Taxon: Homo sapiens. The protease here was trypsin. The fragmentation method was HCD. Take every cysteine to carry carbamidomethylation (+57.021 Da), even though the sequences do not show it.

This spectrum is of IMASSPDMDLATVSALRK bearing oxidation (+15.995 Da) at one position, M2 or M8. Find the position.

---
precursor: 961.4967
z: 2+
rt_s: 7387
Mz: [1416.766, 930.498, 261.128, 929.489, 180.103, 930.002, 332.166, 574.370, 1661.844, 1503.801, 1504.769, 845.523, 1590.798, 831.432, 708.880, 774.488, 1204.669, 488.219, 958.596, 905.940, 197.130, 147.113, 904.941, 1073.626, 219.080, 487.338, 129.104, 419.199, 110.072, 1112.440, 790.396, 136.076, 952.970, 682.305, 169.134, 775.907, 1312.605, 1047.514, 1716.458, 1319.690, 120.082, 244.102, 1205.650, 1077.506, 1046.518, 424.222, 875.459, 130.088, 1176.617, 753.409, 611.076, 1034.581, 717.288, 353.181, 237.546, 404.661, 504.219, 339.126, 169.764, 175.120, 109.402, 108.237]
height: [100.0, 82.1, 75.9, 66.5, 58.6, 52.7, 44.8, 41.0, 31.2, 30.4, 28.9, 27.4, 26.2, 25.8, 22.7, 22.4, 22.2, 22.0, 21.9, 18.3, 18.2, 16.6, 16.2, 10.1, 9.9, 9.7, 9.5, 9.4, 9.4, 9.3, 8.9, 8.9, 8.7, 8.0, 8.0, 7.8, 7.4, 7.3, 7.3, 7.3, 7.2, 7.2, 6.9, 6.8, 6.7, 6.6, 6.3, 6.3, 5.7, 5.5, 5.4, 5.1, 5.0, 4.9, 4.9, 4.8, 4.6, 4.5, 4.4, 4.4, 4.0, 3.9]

There is a fit between b2 at 261.128, b3 at 332.166 and y13 at 1416.766 and M2, and none between b2 at 261.128, b3 at 332.166 and y13 at 1416.766 and M8. The modification lies on M2, hence IM(ox)ASSPDMDLATVSALRK.

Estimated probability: 0.99
Assignments:
y1-H2O: 129.104
y1-NH3: 130.088
y1: 147.113
b2-CH4SO: 197.130
M(ox)A internal: 219.080
b2: 261.128
b3: 332.166
b4: 419.199
y4: 487.338
b5-H2O: 488.219
y5: 574.370
y13++: 708.880
y7: 774.488
y16++: 831.432
y8: 845.523
y17++: 904.941
precursor-CH4SO++: 929.489
precursor-NH3++: 952.970
y9: 958.596
y10: 1073.626
y11: 1204.669
y12: 1319.690
y13: 1416.766
y14: 1503.801
y15: 1590.798
y16: 1661.844